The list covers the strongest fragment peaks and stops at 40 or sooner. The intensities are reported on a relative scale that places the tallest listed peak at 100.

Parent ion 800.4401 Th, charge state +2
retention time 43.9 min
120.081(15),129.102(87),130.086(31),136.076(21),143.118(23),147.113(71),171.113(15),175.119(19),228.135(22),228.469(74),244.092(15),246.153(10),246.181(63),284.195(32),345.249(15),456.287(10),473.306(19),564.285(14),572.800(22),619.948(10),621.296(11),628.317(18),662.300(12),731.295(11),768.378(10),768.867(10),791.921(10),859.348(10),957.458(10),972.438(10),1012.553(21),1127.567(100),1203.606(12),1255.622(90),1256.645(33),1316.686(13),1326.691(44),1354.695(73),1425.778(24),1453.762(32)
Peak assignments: 129.10 y1-H2O, 130.09 y1-NH3, 143.12 a2, 147.11 y1, 171.11 b2, 228.14 QV internal, 244.09 EN internal, 246.18 y2, 284.20 b3, 345.25 y3, 456.29 y4-NH3, 473.31 y4, 564.29 b10^2, 628.32 b11^2, 791.92 precursor-NH3^2, 1127.57 b10, 1203.61 y10, 1255.62 b11, 1316.69 y11, 1326.69 a12, 1354.70 b12, 1453.76 b13
Matches:
1. GLLLSRENEDQVVK (prob. 0.99)
Mods: none | Elemental formula: C68H118N20O24 | Mass error: +1.8 ppm | Intensity explained: 71% | Bond coverage: 7 of 13 | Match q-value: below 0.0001 | From protein: 2-hydroxyacyl-CoA lyase 2 (ILVBL, A1L0T0) | Species: Homo sapiens | Observed mass: 1598.866 Da | Residues the ladder does not order: G1-L2, S5-D10

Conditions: Taxonomy: Homo sapiens. The sample: strain: HEK-293T; material: nuclear extract; extract: mNeonGreen-Trap immunoprecipitation. The peptides come from proteins digested with trypsin. The spectra come from Orbitrap Exploris 480, and fragmentation was by HCD.